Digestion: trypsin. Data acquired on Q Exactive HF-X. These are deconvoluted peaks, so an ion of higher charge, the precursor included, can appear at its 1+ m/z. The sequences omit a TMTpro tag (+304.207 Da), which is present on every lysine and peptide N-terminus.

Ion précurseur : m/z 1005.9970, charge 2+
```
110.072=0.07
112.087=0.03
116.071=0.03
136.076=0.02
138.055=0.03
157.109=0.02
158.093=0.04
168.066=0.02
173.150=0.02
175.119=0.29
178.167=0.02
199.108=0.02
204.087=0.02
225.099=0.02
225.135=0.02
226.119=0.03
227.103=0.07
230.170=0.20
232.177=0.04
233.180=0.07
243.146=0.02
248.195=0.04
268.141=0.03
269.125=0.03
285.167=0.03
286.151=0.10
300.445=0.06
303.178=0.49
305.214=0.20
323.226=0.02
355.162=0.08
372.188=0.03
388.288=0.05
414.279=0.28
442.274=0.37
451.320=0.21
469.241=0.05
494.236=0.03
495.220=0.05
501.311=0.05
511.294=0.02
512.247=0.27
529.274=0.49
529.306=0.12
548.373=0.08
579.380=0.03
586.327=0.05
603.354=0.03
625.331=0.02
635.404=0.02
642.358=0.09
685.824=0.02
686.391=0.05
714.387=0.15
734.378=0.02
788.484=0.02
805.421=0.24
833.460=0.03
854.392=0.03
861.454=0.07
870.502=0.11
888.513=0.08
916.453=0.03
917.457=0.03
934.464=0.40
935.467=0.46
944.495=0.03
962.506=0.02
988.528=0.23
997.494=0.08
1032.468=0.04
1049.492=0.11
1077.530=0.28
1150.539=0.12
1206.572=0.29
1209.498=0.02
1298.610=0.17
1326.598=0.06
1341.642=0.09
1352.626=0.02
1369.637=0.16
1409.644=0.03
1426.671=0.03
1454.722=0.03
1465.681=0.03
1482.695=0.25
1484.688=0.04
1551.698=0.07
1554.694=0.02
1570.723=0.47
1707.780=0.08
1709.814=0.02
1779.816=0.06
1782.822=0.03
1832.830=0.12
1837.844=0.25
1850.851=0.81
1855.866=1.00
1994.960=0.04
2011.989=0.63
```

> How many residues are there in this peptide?
Number of residues: 14.

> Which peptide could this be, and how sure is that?
HSGQFTDEYLPEQR
Reliability: almost certain, 99%

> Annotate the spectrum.
110.072 (H immonium), 112.087 (R-NH3 immonium), 136.076 (Y immonium), 157.109 (y1-H2O), 158.093 (y1-NH3), 175.119 (y1), 199.108 (internal PE-CO), 227.103 (internal PE), 285.167 (y2-H2O), 286.151 (y2-NH3), 303.178 (y2), 305.214 (intact tag), 355.162 (internal PEQ), 414.279 (a1), 442.274 (b1), 501.311 (a2), 511.294 (b2-H2O), 512.247 (y4-NH3), 529.274 (y4), 529.306 (b2), 586.327 (b3), 625.331 (y5-NH3), 642.358 (y5), 686.391 (a4), 714.387 (b4), 805.421 (y6), 833.460 (a5), 861.454 (b5), 916.453 (y7-H2O), 917.457 (y7-H2O+i), 934.464 (y7), 935.467 (y7+i), 944.495 (b6-H2O), 962.506 (b6), 1032.468 (y8-NH3), 1049.492 (y8), 1077.530 (b7), 1150.539 (y9), 1206.572 (b8), 1341.642 (a9), 1369.637 (b9), 1465.681 (b10-NH3), 1551.698 (y13-H2O)

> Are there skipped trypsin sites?
Missed sites: 0.

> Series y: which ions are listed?
y1, y2, y4, y5, y6, y7, y8 and y9.

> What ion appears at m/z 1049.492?
m/z 1049.492 is y8: the last 8 residues (DEYLPEQR), charge 1+.